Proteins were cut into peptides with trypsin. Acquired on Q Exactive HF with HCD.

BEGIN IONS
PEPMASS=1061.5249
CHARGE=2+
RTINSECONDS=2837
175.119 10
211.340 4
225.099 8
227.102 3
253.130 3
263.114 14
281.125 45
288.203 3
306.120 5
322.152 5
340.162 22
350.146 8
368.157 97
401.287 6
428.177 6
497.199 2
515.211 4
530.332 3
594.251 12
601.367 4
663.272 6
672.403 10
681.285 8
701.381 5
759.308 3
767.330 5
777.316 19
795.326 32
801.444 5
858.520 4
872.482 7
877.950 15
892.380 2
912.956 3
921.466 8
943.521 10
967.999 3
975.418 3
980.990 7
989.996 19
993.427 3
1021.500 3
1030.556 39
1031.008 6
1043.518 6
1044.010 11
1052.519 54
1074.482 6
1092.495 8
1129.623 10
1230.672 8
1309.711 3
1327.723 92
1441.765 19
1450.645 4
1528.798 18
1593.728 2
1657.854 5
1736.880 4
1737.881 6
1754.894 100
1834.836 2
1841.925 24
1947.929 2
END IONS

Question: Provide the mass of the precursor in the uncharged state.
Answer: 2121.035 Da, obtained as 2 × (m/z − 1.00728).

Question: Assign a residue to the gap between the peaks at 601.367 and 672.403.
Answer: Observed difference: 71.036. Matching residue: alanine (A). Residue mass: 71.037.

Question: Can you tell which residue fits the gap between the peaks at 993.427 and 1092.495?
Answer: The spacing of 99.068 matches valine (V), whose residue mass is 99.068.

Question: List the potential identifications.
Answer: [+42.0106]-THSPESNPTVSAAEAAELIR (0.99)

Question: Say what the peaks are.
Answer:
175.119 y1
288.203 y2
401.287 y3
530.332 y4
601.367 y5
672.403 y6
801.444 y7
872.482 y8
943.521 y9
1030.556 y10
1129.623 y11
1230.672 y12
1327.723 y13
1441.765 y14
1528.798 y15
1657.854 y16
1754.894 y17
877.950 y17^2
1841.925 y18
921.466 y18^2
989.996 y19^2
281.125 b2
368.157 b3
594.251 b5
681.285 b6
795.326 b7
892.380 b8
993.427 b9
1092.495 b10
1450.645 b14
1834.836 b18
1947.929 b19
1309.711 y13-H2O
1736.880 y17-H2O
1737.881 y17-NH3
912.956 y18-NH3^2
980.990 y19-H2O^2
263.114 b2-H2O
350.146 b3-H2O
663.272 b6-H2O
777.316 b7-H2O
975.418 b9-H2O
1074.482 b10-H2O
253.130 a2
340.162 a3
767.330 a7
1052.519 parent-H2O^2
225.099 internal HS
227.102 internal PE
322.152 internal HSP
428.177 internal PESN

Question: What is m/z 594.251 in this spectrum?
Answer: For m/z 594.251, the assignment is b5: the first 5 residues (THSPE), charge 1+.

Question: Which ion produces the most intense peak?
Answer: Ion: y17. m/z: 1754.894. Corresponds to the last 17 residues (PESNPTVSAAEAAELIR), charge 1+.

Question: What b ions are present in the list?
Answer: b2, b3, b5, b6, b7, b8, b9, b10, b14, b18 and b19.